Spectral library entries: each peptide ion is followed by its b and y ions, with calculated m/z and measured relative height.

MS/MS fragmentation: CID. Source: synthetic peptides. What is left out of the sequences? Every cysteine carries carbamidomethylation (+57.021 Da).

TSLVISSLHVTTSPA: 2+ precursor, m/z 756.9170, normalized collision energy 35
pic 274.140 / 175 = y3;
pic 302.171 / 31 = b3;
pic 375.187 / 92 = y4;
pic 401.239 / 97 = b4;
pic 413.227 / 21 = y8++;
pic 476.235 / 49 = y5;
pic 500.259 / 16 = y10++;
pic 514.324 / 83 = b5;
pic 519.303 / 8 = b10++;
pic 556.801 / 23 = y11++;
pic 575.304 / 59 = y6;
pic 601.356 / 70 = b6;
pic 606.335 / 29 = y12++;
pic 620.351 / 20 = b12++;
pic 662.877 / 68 = y13++;
pic 663.867 / 66 = b13++;
pic 688.388 / 26 = b7;
pic 706.393 / 27 = y14++;
pic 712.362 / 195 = y7;
pic 712.393 / 195 = b14++;
pic 801.472 / 28 = b8;
pic 825.446 / 104 = y8;
pic 912.479 / 117 = y9;
pic 938.531 / 63 = b9;
pic 999.511 / 288 = y10;
pic 1037.599 / 159 = b10;
pic 1112.595 / 185 = y11;
pic 1138.647 / 396 = b11;
pic 1211.663 / 46 = y12;
pic 1239.694 / 424 = b12;
pic 1324.747 / 9 = y13;
pic 1326.726 / 1000 = b13;
pic 1411.779 / 3 = y14;
pic 1423.779 / 1 = b14

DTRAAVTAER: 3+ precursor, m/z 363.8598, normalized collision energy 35
pic 152.584 / 1 = y2++;
pic 175.119 / 27 = y1;
pic 187.095 / 2 = b3++;
pic 188.103 / 23 = y3++;
pic 217.082 / 18 = b2;
pic 222.614 / 4 = b4++;
pic 238.627 / 427 = y4++;
pic 258.132 / 82 = b5++;
pic 288.161 / 124 = y5++;
pic 304.162 / 130 = y2;
pic 307.666 / 343 = b6++;
pic 323.680 / 9 = y6++;
pic 358.190 / 1000 = b7++;
pic 359.198 / 8 = y7++;
pic 373.183 / 10 = b3;
pic 375.199 / 267 = y3;
pic 393.709 / 50 = b8++;
pic 437.249 / 34 = y8++;
pic 444.220 / 14 = b4;
pic 458.230 / 32 = b9++;
pic 476.246 / 475 = y4;
pic 487.773 / 7 = y9++;
pic 515.257 / 179 = b5;
pic 575.315 / 43 = y5;
pic 614.326 / 196 = b6;
pic 715.373 / 13 = b7;
pic 717.389 / 1 = y7;
pic 786.410 / 1 = b8

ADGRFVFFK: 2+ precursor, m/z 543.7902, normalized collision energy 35
pic 187.071 / 1 = b2;
pic 244.093 / 1 = b3;
pic 270.663 / 1 = y4++;
pic 274.135 / 1 = b5++;
pic 294.181 / 35 = y2;
pic 323.669 / 1 = b6++;
pic 344.197 / 1 = y5++;
pic 397.203 / 2 = b7++;
pic 400.194 / 7 = b4;
pic 422.247 / 2 = y6++;
pic 441.250 / 31 = y3;
pic 450.758 / 1000 = y7++;
pic 470.737 / 3 = b8++;
pic 508.272 / 11 = y8++;
pic 540.318 / 1 = y4;
pic 547.262 / 4 = b5;
pic 646.331 / 40 = b6;
pic 687.386 / 12 = y5;
pic 793.399 / 95 = b7;
pic 843.488 / 1 = y6;
pic 900.509 / 4 = y7;
pic 940.468 / 94 = b8;
pic 1015.536 / 1 = y8

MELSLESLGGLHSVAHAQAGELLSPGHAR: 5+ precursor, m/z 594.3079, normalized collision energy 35
pic 175.119 / 2 = y1;
pic 192.111 / 3 = y3++;
pic 220.622 / 1 = y4++;
pic 246.156 / 4 = y2;
pic 246.473 / 4 = y7+++;
pic 261.090 / 111 = b2;
pic 269.148 / 70 = y5++;
pic 284.168 / 2 = y8+++;
pic 312.664 / 34 = y6++;
pic 327.182 / 3 = y9+++;
pic 346.189 / 2 = y10+++;
pic 369.206 / 4 = y7++;
pic 369.868 / 2 = y11+++;
pic 374.174 / 35 = b3;
pic 383.215 / 9 = y3;
pic 412.555 / 2 = y12+++;
pic 436.234 / 5 = y13+++;
pic 440.236 / 22 = y4;
pic 461.206 / 15 = b4;
pic 481.920 / 5 = y14+++;
pic 490.270 / 3 = y9++;
pic 505.599 / 4 = y15+++;
pic 537.289 / 120 = y5;
pic 538.622 / 41 = y16+++;
pic 554.299 / 20 = y11++;
pic 554.615 / 20 = b16+++;
pic 567.632 / 25 = y17+++;
pic 574.291 / 30 = b5;
pic 578.294 / 17 = b17+++;
pic 613.319 / 23 = y18+++;
pic 618.328 / 7 = y12++;
pic 620.981 / 6 = b18+++;
pic 624.321 / 53 = y6;
pic 634.321 / 6 = b12++;
pic 651.013 / 18 = y19+++;
pic 653.847 / 8 = y13++;
pic 670.021 / 32 = y20+++;
pic 677.837 / 1000 = b13++;
pic 689.028 / 100 = y21+++;
pic 703.333 / 10 = b6;
pic 722.376 / 9 = y14++;
pic 726.722 / 27 = y22+++;
pic 727.371 / 17 = b14++;
pic 737.405 / 6 = y7;
pic 744.376 / 24 = b22+++;
pic 755.733 / 68 = y23+++;
pic 757.895 / 10 = y15++;
pic 762.890 / 3 = b15++;
pic 790.365 / 7 = b7;
pic 807.429 / 8 = y16++;
pic 811.081 / 27 = b24+++;
pic 831.419 / 7 = b16++;
pic 836.442 / 43 = y25+++;
pic 843.432 / 1 = b25+++;
pic 850.489 / 4 = y8;
pic 850.945 / 4 = y17++;
pic 862.439 / 2 = b26+++;
pic 865.453 / 40 = y26+++;
pic 903.449 / 3 = b8;
pic 919.474 / 3 = y18++;
pic 960.471 / 2 = b9;
pic 966.486 / 1 = b19++;
pic 979.532 / 1 = y9;
pic 994.997 / 2 = b20++;
pic 1004.527 / 1 = y20++;
pic 1017.492 / 2 = b10;
pic 1033.038 / 2 = y21++;
pic 1036.553 / 1 = y10;
pic 1059.518 / 44 = b21++;
pic 1089.580 / 1 = y22++;
pic 1107.591 / 5 = y11;
pic 1116.060 / 47 = b22++;
pic 1130.576 / 1 = b11;
pic 1133.096 / 1 = y23++;
pic 1172.602 / 6 = b23++;
pic 1216.118 / 1 = b24++;
pic 1264.644 / 1 = b25++

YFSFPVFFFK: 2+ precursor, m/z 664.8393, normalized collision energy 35
pic 294.181 / 34 = y2;
pic 311.139 / 342 = b2;
pic 344.197 / 1 = y5++;
pic 392.723 / 36 = y6++;
pic 398.171 / 101 = b3;
pic 441.250 / 46 = y3;
pic 466.257 / 4 = y7++;
pic 509.773 / 10 = y8++;
pic 545.239 / 46 = b4;
pic 583.308 / 18 = y9++;
pic 588.318 / 49 = y4;
pic 642.292 / 9 = b5;
pic 687.386 / 15 = y5;
pic 741.361 / 15 = b6;
pic 784.439 / 609 = y6;
pic 888.429 / 16 = b7;
pic 931.508 / 168 = y7;
pic 1018.540 / 1000 = y8;
pic 1035.497 / 16 = b8;
pic 1165.608 / 37 = y9;
pic 1182.566 / 12 = b9

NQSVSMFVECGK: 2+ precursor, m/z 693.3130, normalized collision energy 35
pic 204.134 / 8 = y2;
pic 243.109 / 175 = b2;
pic 330.141 / 49 = b3;
pic 364.165 / 134 = y3;
pic 370.176 / 6 = y6++;
pic 429.209 / 60 = b4;
pic 435.696 / 5 = y7++;
pic 479.212 / 14 = y8++;
pic 493.208 / 372 = y4;
pic 516.241 / 57 = b5;
pic 572.262 / 26 = y10++;
pic 592.276 / 241 = y5;
pic 636.292 / 212 = y11++;
pic 647.282 / 61 = b6;
pic 739.344 / 308 = y6;
pic 794.350 / 56 = b7;
pic 870.385 / 206 = y7;
pic 893.419 / 101 = b8;
pic 957.417 / 1000 = y8;
pic 1022.461 / 89 = b9;
pic 1056.485 / 228 = y9;
pic 1143.517 / 704 = y10;
pic 1182.492 / 48 = b10;
pic 1239.513 / 37 = b11

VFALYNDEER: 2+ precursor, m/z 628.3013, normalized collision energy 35
pic 175.119 / 1 = y1;
pic 247.144 / 313 = b2;
pic 304.162 / 44 = y2;
pic 318.181 / 424 = b3;
pic 331.641 / 2 = y5++;
pic 413.172 / 16 = y6++;
pic 431.265 / 183 = b4;
pic 433.204 / 51 = y3;
pic 469.714 / 15 = y7++;
pic 548.231 / 96 = y4;
pic 594.329 / 166 = b5;
pic 662.274 / 468 = y5;
pic 708.372 / 31 = b6;
pic 823.398 / 24 = b7;
pic 825.337 / 1000 = y6;
pic 938.421 / 420 = y7;
pic 952.441 / 21 = b8;
pic 1009.458 / 745 = y8;
pic 1081.484 / 20 = b9;
pic 1156.527 / 19 = y9

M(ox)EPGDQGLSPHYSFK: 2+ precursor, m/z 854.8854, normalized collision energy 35
pic 277.085 / 32 = b2;
pic 294.181 / 10 = y2;
pic 374.138 / 6 = b3;
pic 381.213 / 57 = y3;
pic 431.159 / 6 = b4;
pic 433.214 / 10 = y7++;
pic 489.756 / 1 = y8++;
pic 518.267 / 4 = y9++;
pic 544.277 / 60 = y4;
pic 546.186 / 93 = b5;
pic 582.296 / 18 = y10++;
pic 583.251 / 2 = b11++;
pic 639.809 / 8 = y11++;
pic 668.320 / 8 = y12++;
pic 674.245 / 42 = b6;
pic 681.336 / 45 = y5;
pic 708.298 / 114 = b13++;
pic 716.846 / 1000 = y13++;
pic 731.266 / 14 = b7;
pic 778.388 / 214 = y6;
pic 781.833 / 32 = b14++;
pic 844.351 / 82 = b8;
pic 865.420 / 142 = y7;
pic 931.383 / 65 = b9;
pic 978.504 / 24 = y8;
pic 1028.435 / 4 = b10;
pic 1035.526 / 119 = y9;
pic 1163.584 / 166 = y10;
pic 1165.494 / 61 = b11;
pic 1278.611 / 12 = y11;
pic 1328.558 / 43 = b12;
pic 1335.633 / 20 = y12;
pic 1415.590 / 32 = b13;
pic 1432.686 / 143 = y13;
pic 1561.728 / 2 = y14;
pic 1562.658 / 6 = b14

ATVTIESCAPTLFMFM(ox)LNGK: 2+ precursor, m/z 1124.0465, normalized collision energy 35
pic 318.177 / 10 = y3;
pic 373.208 / 13 = b4;
pic 431.261 / 32 = y4;
pic 486.292 / 43 = b5;
pic 578.297 / 58 = y5;
pic 609.307 / 14 = y10++;
pic 615.335 / 40 = b6;
pic 693.351 / 58 = y12++;
pic 702.367 / 24 = b7;
pic 725.365 / 157 = y6;
pic 773.367 / 14 = y13++;
pic 816.883 / 40 = y14++;
pic 856.406 / 212 = y7;
pic 862.398 / 44 = b8;
pic 933.435 / 97 = b9;
pic 937.946 / 76 = y16++;
pic 988.470 / 117 = y17++;
pic 1003.474 / 453 = y8;
pic 1030.487 / 98 = b10;
pic 1038.004 / 144 = y18++;
pic 1088.528 / 137 = y19++;
pic 1116.558 / 29 = y9;
pic 1131.535 / 13 = b11;
pic 1217.606 / 45 = y10;
pic 1244.619 / 59 = b12;
pic 1314.658 / 1000 = y11;
pic 1385.696 / 474 = y12;
pic 1391.688 / 73 = b13;
pic 1522.728 / 43 = b14;
pic 1545.726 / 182 = y13;
pic 1632.758 / 187 = y14;
pic 1669.796 / 39 = b15;
pic 1761.801 / 260 = y15;
pic 1816.832 / 15 = b16;
pic 1874.885 / 17 = y16;
pic 1929.916 / 13 = b17;
pic 1975.933 / 6 = y17